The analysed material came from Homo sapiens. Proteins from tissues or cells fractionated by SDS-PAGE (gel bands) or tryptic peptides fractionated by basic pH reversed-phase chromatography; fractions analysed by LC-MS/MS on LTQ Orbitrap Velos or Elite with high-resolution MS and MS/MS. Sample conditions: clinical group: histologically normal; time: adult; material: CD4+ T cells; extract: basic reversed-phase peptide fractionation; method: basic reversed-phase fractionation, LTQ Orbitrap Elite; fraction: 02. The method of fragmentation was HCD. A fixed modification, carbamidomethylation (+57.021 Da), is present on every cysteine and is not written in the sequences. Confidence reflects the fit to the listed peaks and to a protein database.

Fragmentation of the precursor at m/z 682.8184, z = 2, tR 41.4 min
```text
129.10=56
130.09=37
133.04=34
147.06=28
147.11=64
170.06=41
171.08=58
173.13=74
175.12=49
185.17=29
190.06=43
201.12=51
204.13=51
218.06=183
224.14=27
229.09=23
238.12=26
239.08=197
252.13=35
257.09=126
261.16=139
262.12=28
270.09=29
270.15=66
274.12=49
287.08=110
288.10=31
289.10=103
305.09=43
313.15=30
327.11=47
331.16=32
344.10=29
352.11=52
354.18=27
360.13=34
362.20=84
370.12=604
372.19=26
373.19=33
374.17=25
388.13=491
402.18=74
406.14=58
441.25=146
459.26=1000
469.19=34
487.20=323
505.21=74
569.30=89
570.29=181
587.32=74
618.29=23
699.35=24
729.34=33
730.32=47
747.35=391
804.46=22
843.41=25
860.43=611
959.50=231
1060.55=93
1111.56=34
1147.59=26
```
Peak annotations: {"147.11": "y1", "204.13": "y2", "261.16": "y3", "362.20": "y4", "459.26": "y5", "587.32": "y6", "747.35": "y7", "374.17": "y7^2", "860.43": "y8", "959.50": "y9", "1060.55": "y10", "1147.59": "y11", "218.06": "b2", "305.09": "b3", "406.14": "b4", "505.21": "b5", "618.29": "b6", "129.10": "y1-18", "130.09": "y1-17", "441.25": "y5-18", "569.30": "y6-18", "570.29": "y6-17", "729.34": "y7-18", "730.32": "y7-17", "843.41": "y8-17", "287.08": "b3-18", "388.13": "b4-18", "487.20": "b5-18", "190.06": "a2", "173.13": "int. TV-28", "201.12": "int. TV", "274.12": "int. LC", "289.10": "int. CQ", "313.15": "int. PTGG", "373.19": "int. VLC", "402.18": "int. LCQ", "133.04": "imm(C(cam))"}
Putative peptide: GCSTVLCQPTGGK (confidence 99%)
Elemental formula: C54H93N17O20S2 | Intensity explained: 75%